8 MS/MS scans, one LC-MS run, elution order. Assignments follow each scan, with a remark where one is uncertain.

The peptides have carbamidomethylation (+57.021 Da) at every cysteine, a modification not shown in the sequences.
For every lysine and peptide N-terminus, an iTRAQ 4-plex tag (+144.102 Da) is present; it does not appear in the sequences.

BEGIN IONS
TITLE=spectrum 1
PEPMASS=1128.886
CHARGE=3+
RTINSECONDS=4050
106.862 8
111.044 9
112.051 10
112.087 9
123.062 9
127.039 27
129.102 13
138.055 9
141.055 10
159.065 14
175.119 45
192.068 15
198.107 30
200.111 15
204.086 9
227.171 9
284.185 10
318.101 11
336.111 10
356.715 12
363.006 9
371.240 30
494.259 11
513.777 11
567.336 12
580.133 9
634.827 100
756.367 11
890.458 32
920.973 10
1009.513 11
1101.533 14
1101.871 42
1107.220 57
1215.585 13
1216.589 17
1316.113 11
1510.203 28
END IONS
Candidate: RPQYSNPPVQGEVM[Oxidation]EGADNQGAGEQGRPVR via the M+1 peak - strong
Assignments: 112.087 R-17 immonium, 175.119 y1, 356.715 y6^2, 371.240 y3, 494.259 b7^2, 513.777 y10^2, 567.336 y5-17, 634.827 y12^2, 756.367 y15^2, 890.458 b6, 1009.513 y10-17, 1107.220 parent-64^3

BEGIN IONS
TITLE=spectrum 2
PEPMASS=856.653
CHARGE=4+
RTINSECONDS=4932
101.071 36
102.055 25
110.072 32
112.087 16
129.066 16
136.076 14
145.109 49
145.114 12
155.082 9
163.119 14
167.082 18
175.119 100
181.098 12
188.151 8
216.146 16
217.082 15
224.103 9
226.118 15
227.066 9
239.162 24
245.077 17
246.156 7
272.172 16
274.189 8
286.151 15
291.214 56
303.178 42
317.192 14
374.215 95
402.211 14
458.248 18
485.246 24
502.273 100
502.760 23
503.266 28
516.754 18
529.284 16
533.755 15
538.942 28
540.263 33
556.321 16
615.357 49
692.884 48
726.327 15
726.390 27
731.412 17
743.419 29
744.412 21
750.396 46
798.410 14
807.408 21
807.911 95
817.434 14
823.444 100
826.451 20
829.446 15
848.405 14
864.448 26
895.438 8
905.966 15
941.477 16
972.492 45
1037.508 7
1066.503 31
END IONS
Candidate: TQWKRPSPDDDLTDEDNDDM[Oxidation]QLQAQR via the M+2 peak - strong
Assignments: 101.071 Q immonium, 102.055 E immonium, 112.087 R-17 immonium, 145.109 tag ion, 175.119 y1, 217.082 int(TD), 227.066 int(DE-18), 245.077 int(DE), 246.156 b1, 286.151 y2-17, 303.178 y2, 374.215 b2, 485.246 y4-17, 502.273 y4, 538.942 b11^3, 615.357 y5, 692.884 b9^2, 726.390 y6-17, 743.419 y6, 750.396 b10^2, 807.911 b11^2, 826.451 y7-64, 864.448 b12^2, 905.966 b13-18^2, 941.477 y8-64, 972.492 b14^2

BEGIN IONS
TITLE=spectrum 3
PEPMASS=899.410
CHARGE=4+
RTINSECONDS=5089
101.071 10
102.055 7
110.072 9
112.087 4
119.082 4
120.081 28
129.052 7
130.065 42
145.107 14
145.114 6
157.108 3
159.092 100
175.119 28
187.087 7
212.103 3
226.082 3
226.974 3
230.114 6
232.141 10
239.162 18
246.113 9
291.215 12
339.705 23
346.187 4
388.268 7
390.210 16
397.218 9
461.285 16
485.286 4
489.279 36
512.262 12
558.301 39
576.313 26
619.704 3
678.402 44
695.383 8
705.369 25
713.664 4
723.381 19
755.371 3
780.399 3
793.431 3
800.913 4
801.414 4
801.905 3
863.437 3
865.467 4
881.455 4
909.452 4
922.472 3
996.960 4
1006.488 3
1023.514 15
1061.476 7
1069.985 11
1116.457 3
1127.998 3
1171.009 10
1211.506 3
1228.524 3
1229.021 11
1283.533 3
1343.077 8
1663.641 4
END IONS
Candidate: STGVSFWTQDSDENEQERQSDTEDGSSKR via the M+1 peak - very strong
Assignments: 101.071 Q immonium, 102.055 E immonium, 112.087 R-17 immonium, 120.081 F immonium, 157.108 y1-18, 159.092 W immonium, 175.119 y1, 212.103 int(TQ-18), 230.114 int(TQ), 232.141 b1, 339.705 y5^2, 390.210 b3, 397.218 y6^2, 461.285 a4, 489.279 b4, 512.262 y8^2, 558.301 b5-18, 576.313 b5, 678.402 y5, 695.383 a6, 705.369 b6-18, 713.664 y17^3, 723.381 b6, 755.371 y12^2, 793.431 y6, 909.452 b7, 922.472 y7, 996.960 y16-17^2, 1006.488 y8-17, 1023.514 y8, 1061.476 y17-17^2, 1069.985 y17^2, 1171.009 y19^2, 1228.524 b20^2, 1229.021 b20^2 isotope, 1343.077 y22^2

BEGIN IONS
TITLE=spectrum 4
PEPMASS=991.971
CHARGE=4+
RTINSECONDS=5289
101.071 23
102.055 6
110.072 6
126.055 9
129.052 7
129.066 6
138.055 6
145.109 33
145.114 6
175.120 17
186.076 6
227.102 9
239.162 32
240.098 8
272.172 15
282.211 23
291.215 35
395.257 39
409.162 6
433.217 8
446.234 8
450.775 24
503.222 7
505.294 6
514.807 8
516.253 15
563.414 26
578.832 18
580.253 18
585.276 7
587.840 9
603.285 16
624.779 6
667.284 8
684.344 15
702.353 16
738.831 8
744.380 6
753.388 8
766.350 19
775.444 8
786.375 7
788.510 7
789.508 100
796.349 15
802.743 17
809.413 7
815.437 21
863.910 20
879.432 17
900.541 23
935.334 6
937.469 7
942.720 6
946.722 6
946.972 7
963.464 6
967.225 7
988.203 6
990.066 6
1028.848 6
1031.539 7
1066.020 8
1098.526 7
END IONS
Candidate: SGSGM[Oxidation]SVISS[Phospho]SSVDQRLPEEPSSEDEQQPEKK via the M+2 peak - very weak; or SGSGM[Oxidation]SVISSS[Phospho]SVDQRLPEEPSSEDEQQPEKK via the M+2 peak - very weak; or SGSGM[Oxidation]SVISSSS[Phospho]VDQRLPEEPSSEDEQQPEKK via the M+2 peak - very weak; or SGSGM[Oxidation]SVIS[Phospho]SSSVDQRLPEEPSSEDEQQPEKK via the M+2 peak - very weak
The doubt is over which residue is modified.
Assignments, taking the likeliest candidate: 101.071 Q immonium, 102.055 E immonium, 145.109 tag ion, 227.102 int(PE), 282.211 y2^2, 291.215 y1, 395.257 y4^2, 433.217 b4, 450.775 y5-17^2, 514.807 y6-17^2, 516.253 b5-64, 563.414 y2, 578.832 y7-18^2, 580.253 b5, 587.840 y7^2, 603.285 b6-64, 667.284 b6, 702.353 b7-64, 744.380 y10-18^2, 753.388 y10^2, 766.350 b7, 789.508 y4, 815.437 b8-64, 879.432 b8, 900.541 y5-17

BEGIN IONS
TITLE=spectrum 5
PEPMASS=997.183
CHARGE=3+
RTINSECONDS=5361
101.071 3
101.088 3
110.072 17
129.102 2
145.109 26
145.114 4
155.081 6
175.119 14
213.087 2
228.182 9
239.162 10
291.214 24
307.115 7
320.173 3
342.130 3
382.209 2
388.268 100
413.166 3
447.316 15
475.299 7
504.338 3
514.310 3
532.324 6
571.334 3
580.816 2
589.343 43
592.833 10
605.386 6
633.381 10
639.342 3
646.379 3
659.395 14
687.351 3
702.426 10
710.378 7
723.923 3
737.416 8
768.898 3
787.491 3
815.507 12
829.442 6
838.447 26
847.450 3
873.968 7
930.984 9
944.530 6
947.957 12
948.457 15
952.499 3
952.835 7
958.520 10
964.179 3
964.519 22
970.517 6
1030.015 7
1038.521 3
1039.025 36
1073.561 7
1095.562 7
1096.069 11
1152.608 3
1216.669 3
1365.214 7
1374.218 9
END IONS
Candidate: SKESLQ[Deamidated]EAGKS[Phospho]DANTDLIGGSPK - strong
Assignments: 145.109 tag ion, 291.214 y1, 388.268 y2, 475.299 y3, 504.338 b2, 514.310 y4-18, 532.324 y4, 571.334 y5-18, 589.343 y5, 605.386 a3, 633.381 b3, 702.426 y6, 737.416 b10-18^2, 815.507 y7, 838.447 b12-98^2, 873.968 b13-98^2, 930.984 b14-98^2, 944.530 b6-18, 964.519 parent-98^3, 1039.025 b16-98^2, 1095.562 b17-98^2, 1096.069 b17-98^2 isotope, 1216.669 y11

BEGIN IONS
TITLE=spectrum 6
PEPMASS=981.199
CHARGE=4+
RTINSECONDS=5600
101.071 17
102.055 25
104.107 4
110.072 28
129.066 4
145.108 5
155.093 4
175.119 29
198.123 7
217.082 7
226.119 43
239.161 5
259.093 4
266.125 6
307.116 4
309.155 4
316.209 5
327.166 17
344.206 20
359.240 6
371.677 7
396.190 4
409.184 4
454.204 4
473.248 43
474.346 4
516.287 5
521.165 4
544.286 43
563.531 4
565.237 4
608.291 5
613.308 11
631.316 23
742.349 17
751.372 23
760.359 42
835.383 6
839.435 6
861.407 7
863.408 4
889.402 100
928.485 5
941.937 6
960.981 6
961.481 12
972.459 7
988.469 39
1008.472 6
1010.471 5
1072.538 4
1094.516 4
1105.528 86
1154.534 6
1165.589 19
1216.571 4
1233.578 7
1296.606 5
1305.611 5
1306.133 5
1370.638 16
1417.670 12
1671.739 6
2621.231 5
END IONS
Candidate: AGAEASEEVPQTSLSSARPGT[Phospho]PSDHQPQEATQFER via the M+2 peak - weak; or AGAEASEEVPQTSLSS[Phospho]ARPGTPSDHQPQEATQFER via the M+2 peak - very weak; or AGAEASEEVPQTSLS[Phospho]SARPGTPSDHQPQEATQFER via the M+2 peak - very weak
The doubt is over which residue is modified.
Assignments, taking the likeliest candidate: 101.071 Q immonium, 102.055 E immonium, 110.072 H immonium, 129.066 int(GA), 145.108 tag ion, 175.119 y1, 217.082 int(SE), 226.119 y3^2, 259.093 int(EE), 266.125 int(HQ), 309.155 int(PQT-18), 316.209 a3, 327.166 int(PQT), 344.206 b3, 473.248 b4, 516.287 a5, 544.286 b5, 565.237 int(PSDHQ), 608.291 y10-18^2, 613.308 b6-18, 631.316 b6, 742.349 b7-18, 751.372 y6, 760.359 b7, 835.383 y14^2, 861.407 a8, 889.402 b8, 988.469 b9, 1008.472 y8, 1105.528 y9, 1154.534 y21-98^2, 1216.571 y10-17, 1233.578 y10, 1296.606 b12-18, 1370.638 y11, 1417.670 y26-98^2

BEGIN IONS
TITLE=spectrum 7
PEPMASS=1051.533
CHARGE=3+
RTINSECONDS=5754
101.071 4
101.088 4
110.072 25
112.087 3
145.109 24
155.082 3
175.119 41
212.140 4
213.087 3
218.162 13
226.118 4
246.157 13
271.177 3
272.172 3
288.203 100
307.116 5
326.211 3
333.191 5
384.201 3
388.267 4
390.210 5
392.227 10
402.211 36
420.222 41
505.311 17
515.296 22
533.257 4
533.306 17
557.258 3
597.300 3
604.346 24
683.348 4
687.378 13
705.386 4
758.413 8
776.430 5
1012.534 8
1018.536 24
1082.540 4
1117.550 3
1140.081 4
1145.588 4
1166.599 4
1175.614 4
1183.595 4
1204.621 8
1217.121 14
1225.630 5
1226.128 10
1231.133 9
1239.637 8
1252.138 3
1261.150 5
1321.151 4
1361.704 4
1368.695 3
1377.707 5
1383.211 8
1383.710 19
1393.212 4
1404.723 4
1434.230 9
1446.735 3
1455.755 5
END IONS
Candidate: TSSIATALNTSGAGGSRPAQAVRAS[Phospho]NPDLR via the M+2 peak - very weak; or TSSIATALNT[Phospho]SGAGGSRPAQAVRASNPDLR via the M+2 peak - very weak; or TSSIATALNTS[Phospho]GAGGSRPAQAVRASNPDLR via the M+2 peak - very weak; or TSSIATALNTSGAGGS[Phospho]RPAQAVRASNPDLR via the M+2 peak - very weak
The doubt is over which residue is modified.
Assignments, taking the likeliest candidate: 101.071 Q immonium, 112.087 R-17 immonium, 145.109 tag ion, 175.119 y1, 213.087 int(PD), 218.162 a1, 246.157 b1, 271.177 y2-17, 288.203 y2, 333.191 b2, 392.227 a3, 402.211 b3-18, 420.222 b3, 505.311 a4, 515.296 b4-18, 533.306 b4, 597.300 y5-17, 604.346 b5, 683.348 y6-98, 687.378 b6-18, 705.386 b6, 758.413 b7-18, 776.430 b7, 1383.211 b28-98^2, 1383.710 b28-98^2 isotope

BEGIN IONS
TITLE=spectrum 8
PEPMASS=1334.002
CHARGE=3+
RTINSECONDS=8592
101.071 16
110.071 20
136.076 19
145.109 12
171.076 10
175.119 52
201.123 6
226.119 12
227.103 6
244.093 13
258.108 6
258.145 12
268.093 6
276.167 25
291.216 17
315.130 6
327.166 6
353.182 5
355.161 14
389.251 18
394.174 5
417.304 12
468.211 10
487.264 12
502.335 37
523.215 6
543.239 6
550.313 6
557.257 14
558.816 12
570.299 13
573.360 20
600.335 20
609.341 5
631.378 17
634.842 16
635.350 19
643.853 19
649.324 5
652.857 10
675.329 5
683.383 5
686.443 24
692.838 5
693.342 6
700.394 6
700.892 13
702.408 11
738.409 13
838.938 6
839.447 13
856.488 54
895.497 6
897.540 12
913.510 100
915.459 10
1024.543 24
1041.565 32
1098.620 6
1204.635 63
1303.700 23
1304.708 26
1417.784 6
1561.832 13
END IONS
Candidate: KSS[Phospho]LTQSNTSLGSDSTLSSTSGSLVYQGPGAELLTR via the M+2 peak - weak; or KSSLTQS[Phospho]NTSLGSDSTLSSTSGSLVYQGPGAELLTR via the M+2 peak - very weak; or KS[Phospho]SLTQSNTSLGSDSTLSSTSGSLVYQGPGAELLTR via the M+2 peak - very weak; or KSSLT[Phospho]QSNTSLGSDSTLSSTSGSLVYQGPGAELLTR via the M+2 peak - very weak
The doubt is over which residue is modified.
Assignments, taking the likeliest candidate: 101.071 Q immonium, 136.076 Y immonium, 145.109 tag ion, 175.119 y1, 201.123 int(SL), 226.119 int(PGA), 258.108 int(GAE), 258.145 int(SLG), 276.167 y2, 327.166 b3-18^2, 355.161 int(PGAE), 389.251 y3, 417.304 b1, 502.335 y4, 558.816 b8-98^2, 573.360 b3-98, 609.341 b9-98^2, 631.378 y5, 649.324 b9-18^2, 652.857 b10-98^2, 686.443 b4-98, 692.838 b10-18^2, 693.342 b10-18^2 isotope, 702.408 y6, 838.938 b14-98^2, 839.447 b14-98^2 isotope, 856.488 y8, 895.497 y9-18, 913.510 y9, 1024.543 y10-17, 1041.565 y10, 1204.635 y11, 1303.700 y12, 1304.708 b10-98, 1417.784 b11-98, 1561.832 b13-98

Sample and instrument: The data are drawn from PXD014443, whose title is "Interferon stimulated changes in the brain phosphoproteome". Sampled organism(s): Mus musculus. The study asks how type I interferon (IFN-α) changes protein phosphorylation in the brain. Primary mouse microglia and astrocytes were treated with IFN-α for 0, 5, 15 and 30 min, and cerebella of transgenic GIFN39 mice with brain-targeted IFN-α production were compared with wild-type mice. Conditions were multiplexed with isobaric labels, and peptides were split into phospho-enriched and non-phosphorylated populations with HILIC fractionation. Sample details: material: primary astrocytes; extract: singly phosphorylated peptides; fraction: 2. Digest: trypsin. The spectra were recorded on Q Exactive.